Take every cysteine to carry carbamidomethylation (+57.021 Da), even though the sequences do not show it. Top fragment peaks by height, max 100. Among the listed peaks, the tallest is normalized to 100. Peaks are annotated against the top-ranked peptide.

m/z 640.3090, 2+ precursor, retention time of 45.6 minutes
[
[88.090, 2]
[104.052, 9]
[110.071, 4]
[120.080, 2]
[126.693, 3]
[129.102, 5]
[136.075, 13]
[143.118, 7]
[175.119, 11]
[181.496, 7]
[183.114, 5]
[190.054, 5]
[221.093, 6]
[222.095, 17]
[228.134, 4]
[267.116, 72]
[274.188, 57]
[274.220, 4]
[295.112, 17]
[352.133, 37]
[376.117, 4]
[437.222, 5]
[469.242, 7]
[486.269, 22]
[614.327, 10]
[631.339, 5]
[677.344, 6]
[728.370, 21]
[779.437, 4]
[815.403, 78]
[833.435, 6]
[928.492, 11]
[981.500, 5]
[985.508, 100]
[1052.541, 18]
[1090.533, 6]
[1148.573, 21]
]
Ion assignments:
175.119,y1 +R
274.188,y2 +V
486.269,y4 +PD
614.327,y5 +Q
728.370,y6 +N
815.403,y7 +S
928.492,y8 +L
985.508,y9 +G
1148.573,y10 +Y
295.112,b2 +MY
352.133,b3 +G
469.242,y4-NH3
267.116,a2
221.093,internal YG
104.052,imm M
136.075,imm Y
Suggested sequence: MYGLSNQPDVR [99%]
Monoisotopic mass: 1278.6027 Da; Precursor mass error: +0.6 ppm; Matched intensity: 80%; Cleavages seen: 9 of 10; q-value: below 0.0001; Source protein: Serine-threonine phosophatase 2C (PP2C) (TGME49_231850, A0A125YZ64); Neutral mass: 1278.603 Da; Residues whose order the peaks leave open: P8-D9

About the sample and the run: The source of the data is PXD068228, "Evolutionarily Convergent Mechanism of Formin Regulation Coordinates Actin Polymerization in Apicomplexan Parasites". The sample was prepared from Toxoplasma gondii ME49. The sample: strain: ME49; extract: in-gel tryptic digest. The protease here was trypsin. Instrument | Orbitrap Eclipse.